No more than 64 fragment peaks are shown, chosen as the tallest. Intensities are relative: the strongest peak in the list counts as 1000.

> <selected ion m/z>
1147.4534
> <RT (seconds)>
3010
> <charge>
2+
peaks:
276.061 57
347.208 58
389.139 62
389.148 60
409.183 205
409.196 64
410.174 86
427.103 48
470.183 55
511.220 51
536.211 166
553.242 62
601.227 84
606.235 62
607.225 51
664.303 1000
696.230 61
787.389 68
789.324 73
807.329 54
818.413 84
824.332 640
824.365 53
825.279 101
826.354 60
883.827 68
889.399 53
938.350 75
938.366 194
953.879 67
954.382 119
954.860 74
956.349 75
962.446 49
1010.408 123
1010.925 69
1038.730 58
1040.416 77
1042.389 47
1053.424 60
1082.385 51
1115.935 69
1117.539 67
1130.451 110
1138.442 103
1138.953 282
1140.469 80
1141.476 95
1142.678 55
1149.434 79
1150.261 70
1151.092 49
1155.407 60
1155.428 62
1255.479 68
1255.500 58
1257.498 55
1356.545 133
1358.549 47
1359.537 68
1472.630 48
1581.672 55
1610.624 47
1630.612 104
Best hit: DC(cam)IFC(cam)ELTDSTQC(cam)PGTSM(ox)R, confident
Calculated monoisotopic mass: 2292.9119 Da | Observed mass: 2292.892 Da
Peak identities: 664.303 y6 | 824.332 y7 | 1138.953 precursor-NH3++ | 409.183 y3 | 938.366 b7 | 536.211 b4 | 1356.545 y12 | 1630.612 b13 | 1138.442 precursor-H2O++ | 825.279 b6 | 1141.476 y10 13C | 1140.469 y10 | 696.230 b5 | 389.148 b3 | 1053.424 y9 | 1255.500 y11 | 276.061 b2 | 1581.672 y14-NH3

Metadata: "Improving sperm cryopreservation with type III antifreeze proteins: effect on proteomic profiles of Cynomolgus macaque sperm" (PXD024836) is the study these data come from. Experimental condition: organism: Macaca fascicularis; material: sperm. Cleaved with trypsin. Source instrument: timsTOF Pro.